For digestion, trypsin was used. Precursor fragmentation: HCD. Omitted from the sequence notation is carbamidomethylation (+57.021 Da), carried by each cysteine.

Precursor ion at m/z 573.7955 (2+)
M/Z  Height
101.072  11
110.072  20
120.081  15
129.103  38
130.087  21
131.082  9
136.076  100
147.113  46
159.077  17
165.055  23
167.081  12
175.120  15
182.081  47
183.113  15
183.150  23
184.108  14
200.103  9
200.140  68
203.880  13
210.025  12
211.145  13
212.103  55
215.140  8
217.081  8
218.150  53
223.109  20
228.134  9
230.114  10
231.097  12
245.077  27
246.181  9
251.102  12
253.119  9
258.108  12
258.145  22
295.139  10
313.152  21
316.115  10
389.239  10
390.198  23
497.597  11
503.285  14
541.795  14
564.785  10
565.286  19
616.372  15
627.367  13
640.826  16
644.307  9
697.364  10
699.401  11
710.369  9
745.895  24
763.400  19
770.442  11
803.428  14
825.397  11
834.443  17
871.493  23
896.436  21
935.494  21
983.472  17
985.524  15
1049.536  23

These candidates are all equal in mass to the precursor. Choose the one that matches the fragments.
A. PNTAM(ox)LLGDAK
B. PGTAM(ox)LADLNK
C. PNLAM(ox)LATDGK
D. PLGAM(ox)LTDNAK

Option A.

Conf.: very high, 99%
Marked peaks: 147.113 -> y1 +K, 218.150 -> y2 +A, 390.198 -> y4 +GD, 503.285 -> y5 +L, 616.372 -> y6 +L, 763.400 -> y7 +M(ox), 834.443 -> y8 +A, 935.494 -> y9 +T, 1049.536 -> y10 +N, 212.103 -> b2 +PN, 313.152 -> b3 +T, 644.307 -> b6 +AM(ox)L, 129.103 -> y1-H2O, 130.087 -> y1-NH3, 200.140 -> y2-H2O, 699.401 -> y7-CH4SO, 770.442 -> y8-CH4SO, 871.493 -> y9-CH4SO, 295.139 -> b3-H2O, 184.108 -> a2, 541.795 -> parent-CH4SO++, 564.785 -> parent-H2O++, 565.286 -> parent-NH3++